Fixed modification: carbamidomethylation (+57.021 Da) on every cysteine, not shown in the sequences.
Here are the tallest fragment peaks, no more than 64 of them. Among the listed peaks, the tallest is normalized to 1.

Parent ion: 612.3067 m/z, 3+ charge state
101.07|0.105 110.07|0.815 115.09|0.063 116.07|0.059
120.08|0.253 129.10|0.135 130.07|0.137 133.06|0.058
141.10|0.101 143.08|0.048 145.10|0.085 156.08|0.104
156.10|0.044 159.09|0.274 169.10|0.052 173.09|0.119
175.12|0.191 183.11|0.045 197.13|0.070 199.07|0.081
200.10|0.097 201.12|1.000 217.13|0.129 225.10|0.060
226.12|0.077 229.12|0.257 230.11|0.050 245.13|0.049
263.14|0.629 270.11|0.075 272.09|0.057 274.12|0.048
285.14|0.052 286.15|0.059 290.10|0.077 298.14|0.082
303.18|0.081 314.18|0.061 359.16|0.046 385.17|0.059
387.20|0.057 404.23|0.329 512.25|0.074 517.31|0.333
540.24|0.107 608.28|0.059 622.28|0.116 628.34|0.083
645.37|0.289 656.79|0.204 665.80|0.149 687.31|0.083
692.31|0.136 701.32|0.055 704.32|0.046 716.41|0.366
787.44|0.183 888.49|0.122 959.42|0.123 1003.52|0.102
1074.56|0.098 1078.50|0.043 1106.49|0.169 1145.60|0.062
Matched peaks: 175.12: y1 | 303.18: y2 | 404.23: y3 | 517.31: y4 | 645.37: y5 | 716.41: y6 | 787.44: y7 | 888.49: y8 | 1003.52: y9 | 1074.56: y10 | 1145.60: y11 | 229.12: b2 | 286.15: y2-NH3 | 387.20: y3-NH3 | 628.34: y5-NH3 | 314.18: y5-H2O++ | 298.14: b3-H2O | 385.17: b4-H2O | 201.12: a2 | 115.09: int AA-CO | 143.08: int AA | 145.10: int TA-CO | 173.09: int TA | 200.10: int AQ | 230.11: int TQ | 274.12: int SW | 359.16: int TAAD | 101.07: immonium Q | 159.09: immonium W
Best hit: DLSSWTAADTAAQITQR, firm, 99%
Modified residues: none
Theoretical neutral mass: 1833.8857 Da
Intensity explained: 51%
Backbone bonds with an ion: 12 of 16
Neutral mass: 1833.898 Da
Residues whose order the peaks leave open: D1-L2, S3-T6

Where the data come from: The sample material stems from Homo sapiens. Experimental condition: strain: EBV-transformed B-lymphoblastoid cell line; material: cells; medium: RPMI with 10% fetal calf serum; extract: HLA-DQ bound peptides, anti-DQ affinity purification and acid elution; method: nano-LC C18, Q Exactive data-dependent acquisition, positive mode. Fragmentation method: HCD.